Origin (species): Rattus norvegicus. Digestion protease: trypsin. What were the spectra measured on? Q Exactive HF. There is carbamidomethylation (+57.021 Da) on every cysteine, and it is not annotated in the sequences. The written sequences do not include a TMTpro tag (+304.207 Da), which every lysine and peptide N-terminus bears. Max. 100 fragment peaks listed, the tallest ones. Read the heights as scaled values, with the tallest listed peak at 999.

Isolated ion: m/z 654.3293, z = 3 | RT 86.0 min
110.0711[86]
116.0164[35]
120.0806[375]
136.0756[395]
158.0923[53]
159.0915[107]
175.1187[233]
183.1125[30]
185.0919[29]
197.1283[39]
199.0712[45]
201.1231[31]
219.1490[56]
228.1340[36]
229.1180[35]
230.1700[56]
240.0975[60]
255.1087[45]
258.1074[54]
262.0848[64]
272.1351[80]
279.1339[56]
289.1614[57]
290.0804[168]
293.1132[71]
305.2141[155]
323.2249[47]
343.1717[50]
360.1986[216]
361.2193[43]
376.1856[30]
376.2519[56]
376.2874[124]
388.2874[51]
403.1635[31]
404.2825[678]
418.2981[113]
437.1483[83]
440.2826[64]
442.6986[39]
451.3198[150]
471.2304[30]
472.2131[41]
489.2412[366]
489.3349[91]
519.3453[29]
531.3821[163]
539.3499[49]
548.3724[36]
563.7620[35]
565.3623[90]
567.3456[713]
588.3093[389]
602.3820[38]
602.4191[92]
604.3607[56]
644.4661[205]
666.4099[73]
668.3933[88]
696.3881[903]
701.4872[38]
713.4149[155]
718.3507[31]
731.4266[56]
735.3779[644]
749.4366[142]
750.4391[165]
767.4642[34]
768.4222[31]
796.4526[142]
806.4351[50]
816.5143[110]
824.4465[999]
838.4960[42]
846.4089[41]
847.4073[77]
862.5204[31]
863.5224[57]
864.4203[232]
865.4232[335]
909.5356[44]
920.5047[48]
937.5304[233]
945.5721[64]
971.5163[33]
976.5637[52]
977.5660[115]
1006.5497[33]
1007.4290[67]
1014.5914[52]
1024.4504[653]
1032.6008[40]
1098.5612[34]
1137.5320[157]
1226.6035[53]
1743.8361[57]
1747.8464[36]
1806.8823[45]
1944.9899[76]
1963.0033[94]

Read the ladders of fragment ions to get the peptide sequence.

For the precursor at m/z 654.3293 in charge state 3+, the neutral mass is 1959.966 Da.

y ions: C-terminus first, starting mass water plus a proton (19.018):
y1 175.1187: +156.1009 = R
y2 289.1614: +114.0427 = N
y3 360.1986: +71.0372 = A
y4 489.2412: +129.0426 = E
y5 588.3093: +99.0681 = V
y6 735.3779: +147.0686 = F
y7 864.4203: +129.0424 = E
y8 1024.4504: +160.0301 = C(+57.02)
y9 1137.5320: +113.0816 = L/I
Interval from the last y ion to the full peptide (MH+): 823.44 = residues not identified by this step

b series, read from the N-terminus, beginning at a proton (1.007):
b1 404.2825: +403.2752 = V with the terminal +304.21
b2 567.3456: +163.0631 = Y
b3 696.3881: +129.0425 = E
b4 824.4465: +128.0584 = Q
b5 937.5304: +113.0839 = L/I
b7 1226.6035: +289.0731 = a gap, perhaps C(+57.02) + E

The peptide comes out as VYEQLCEFVEANR, calculated mass 1959.969 Da. Caveat: nothing in these steps tells L from I.

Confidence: 99%
Assigned peaks: 120.0806 Imm-F, 136.0756 Imm-Y, 158.0923 y1-NH3, 175.1187 y1, 201.1231 internal-VE-CO, 229.1180 internal-VE, 240.0975 internal-EQ-H2O, 258.1074 internal-EQ, 262.0848 internal-CE-CO, 272.1351 y2-NH3, 289.1614 y2, 290.0804 internal-CE, 293.1132 internal-YE, 305.2141 intact tag, 343.1717 y3-NH3, 360.1986 y3, 376.1856 internal-EFV, 376.2874 a1, 403.1635 internal-LCE, 404.2825 b1, 437.1483 internal-CEF, 471.2304 y4-H2O, 472.2131 y4-NH3, 489.2412 y4, 539.3499 a2, 567.3456 b2, 588.3093 y5, 668.3933 a3, 696.3881 b3, 718.3507 y6-NH3, 735.3779 y6, 796.4526 a4, 806.4351 b4-H2O, 824.4465 b4, 846.4089 y7-H2O, 864.4203 y7, 909.5356 a5, 920.5047 b5-NH3, 937.5304 b5, 1007.4290 y8-NH3, 1024.4504 y8, 1137.5320 y9, 1226.6035 b7